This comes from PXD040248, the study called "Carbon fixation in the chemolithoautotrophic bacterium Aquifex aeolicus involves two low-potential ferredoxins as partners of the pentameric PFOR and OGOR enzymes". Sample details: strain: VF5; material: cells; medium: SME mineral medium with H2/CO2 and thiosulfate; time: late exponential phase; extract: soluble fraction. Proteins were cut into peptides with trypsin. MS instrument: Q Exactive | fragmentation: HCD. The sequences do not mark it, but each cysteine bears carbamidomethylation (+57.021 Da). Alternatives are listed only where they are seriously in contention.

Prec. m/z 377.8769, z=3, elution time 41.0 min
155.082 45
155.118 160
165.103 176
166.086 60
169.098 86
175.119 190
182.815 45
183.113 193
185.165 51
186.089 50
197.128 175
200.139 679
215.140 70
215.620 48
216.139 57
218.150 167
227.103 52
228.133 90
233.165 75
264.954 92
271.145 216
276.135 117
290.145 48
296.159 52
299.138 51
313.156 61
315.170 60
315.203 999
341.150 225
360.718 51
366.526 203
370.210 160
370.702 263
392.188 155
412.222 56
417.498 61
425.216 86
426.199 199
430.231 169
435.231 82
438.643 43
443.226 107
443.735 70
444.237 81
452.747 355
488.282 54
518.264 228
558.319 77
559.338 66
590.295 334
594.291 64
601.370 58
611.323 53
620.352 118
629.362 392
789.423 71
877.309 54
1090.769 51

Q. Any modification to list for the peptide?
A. No modification to report.

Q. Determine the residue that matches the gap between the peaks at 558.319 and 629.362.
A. The gap comes to 71.043. The residue that fits is alanine (A), residue mass 71.037.

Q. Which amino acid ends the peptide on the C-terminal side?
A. K, lysine.

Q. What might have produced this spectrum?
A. NIFQAKDPAK [0.99]

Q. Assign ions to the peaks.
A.
- 169.098: int. PA
- 200.139: a2
- 215.620: y4++
- 218.150: y2
- 228.133: b2
- 276.135: int. FQ
- 315.203: y3
- 370.210: y7-H2O++
- 370.702: y7-NH3++
- 412.222: y4-H2O
- 430.231: y4
- 443.226: int. QAKD
- 443.735: y8-H2O++
- 444.237: y8-NH3++
- 452.747: y8++
- 558.319: y5
- 629.362: y6

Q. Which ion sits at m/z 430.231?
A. The ion at m/z 430.231 is y4, corresponding to the last 4 residues (DPAK), charge 1+.

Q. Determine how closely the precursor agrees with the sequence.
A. The computed m/z is 377.8767; the error is therefore +0.4 ppm.

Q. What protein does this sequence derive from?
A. 2-amino-3,7-dideoxy-D-threo-hept-6-ulosonate synthase (aroA', O67506), residues 232 to 241.

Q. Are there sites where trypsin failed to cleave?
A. No cut occurred after K6, so the count is 1.